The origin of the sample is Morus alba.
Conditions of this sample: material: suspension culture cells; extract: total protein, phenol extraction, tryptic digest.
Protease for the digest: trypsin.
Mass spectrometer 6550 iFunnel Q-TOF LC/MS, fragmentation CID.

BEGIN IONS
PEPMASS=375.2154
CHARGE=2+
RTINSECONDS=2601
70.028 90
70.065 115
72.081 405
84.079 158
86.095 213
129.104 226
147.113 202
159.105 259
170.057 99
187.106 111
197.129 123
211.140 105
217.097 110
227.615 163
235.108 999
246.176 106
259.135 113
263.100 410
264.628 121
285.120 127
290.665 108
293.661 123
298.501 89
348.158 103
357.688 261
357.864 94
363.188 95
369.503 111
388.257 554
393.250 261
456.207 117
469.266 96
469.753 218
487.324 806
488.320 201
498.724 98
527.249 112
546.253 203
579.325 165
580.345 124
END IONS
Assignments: {"147.113": "y1", "388.257": "y4", "487.324": "y5", "263.100": "b2", "129.104": "y1-H2O", "235.108": "a2", "72.081": "imm V", "86.095": "imm L/I"}
Likeliest peptide: DFVGALK (fairly confident)
Molecular formula: C35H56N8O10
Theoretical neutral mass: 748.4119 Da
Error: +5.7 ppm
Bond coverage: 3 of 6
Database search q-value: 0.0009
Protein match: indole-3-glycerol-phosphate synthase (L484_004864, W9QFM4)
Location: 158-164
Residues the ladder does not order: D1-F2, G4-L6